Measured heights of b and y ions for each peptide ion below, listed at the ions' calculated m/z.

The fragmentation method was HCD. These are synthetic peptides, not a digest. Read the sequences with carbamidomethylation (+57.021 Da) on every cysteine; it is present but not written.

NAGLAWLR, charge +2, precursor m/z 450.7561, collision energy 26
175.119 5 y(1)
186.087 46 b(2)
243.109 23 b(3)
288.203 6 y(2)
329.705 2 y(5) 2+
356.193 7 b(4)
393.735 2 y(7) 2+
427.230 2 b(5)
474.282 20 y(3)
545.319 58 y(4)
658.404 16 y(5)
715.425 100 y(6)
786.462 8 y(7)

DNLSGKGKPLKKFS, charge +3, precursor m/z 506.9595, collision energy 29
106.050 3 y(1)
230.077 74 b(2)
253.118 7 y(2)
343.161 11 b(3)
360.226 39 y(6) 2+
381.213 7 y(3)
400.717 1 b(8) 2+
430.193 3 b(4)
452.784 5 y(8) 2+
509.308 7 y(4)
516.832 3 y(9) 2+
545.343 21 y(10) 2+
569.833 2 b(11) 2+
588.859 100 y(11) 2+
622.392 3 y(5)
633.880 6 b(12) 2+
645.401 55 y(12) 2+
672.331 2 b(7)
702.422 2 y(13) 2+
707.414 4 b(13) 2+
719.445 21 y(6)
800.426 7 b(8)
904.561 3 y(8)

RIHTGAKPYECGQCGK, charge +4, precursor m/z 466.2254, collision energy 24
407.251 100 b(3)
549.245 100 y(5)
677.798 100 y(12) 2+
709.276 100 y(6)

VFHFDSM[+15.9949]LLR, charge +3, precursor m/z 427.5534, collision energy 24
175.119 20 y(1)
201.147 3 y(3) 2+
247.144 6 b(2)
274.665 6 y(4) 2+
288.203 53 y(2)
323.653 6 b(5) 2+
367.169 4 b(6) 2+
384.203 15 b(3)
401.287 100 y(3)
440.687 4 b(7) 2+
449.229 1 y(7) 2+
517.758 18 y(8) 2+
531.271 3 b(4)
548.323 8 y(4)
591.292 38 y(9) 2+
635.354 6 y(5)
646.298 15 b(5)
733.330 19 b(6)
750.381 5 y(6)
880.366 8 b(7)
897.450 15 y(7)

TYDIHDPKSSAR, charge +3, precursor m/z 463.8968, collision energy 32
175.119 8 y(1)
246.156 1 y(2)
265.118 8 b(2)
274.661 7 y(5) 2+
323.188 100 y(6) 2+
333.188 6 y(3)
380.145 22 b(3)
380.701 2 y(7) 2+
420.220 79 y(4)
449.230 39 y(8) 2+
493.229 2 b(4)
505.773 18 y(9) 2+
529.251 2 b(9) 2+
548.315 37 y(5)
563.286 56 y(10) 2+
630.288 5 b(5)
644.818 16 y(11) 2+
645.368 75 y(6)
745.315 26 b(6)
760.395 22 y(7)
897.454 5 y(8)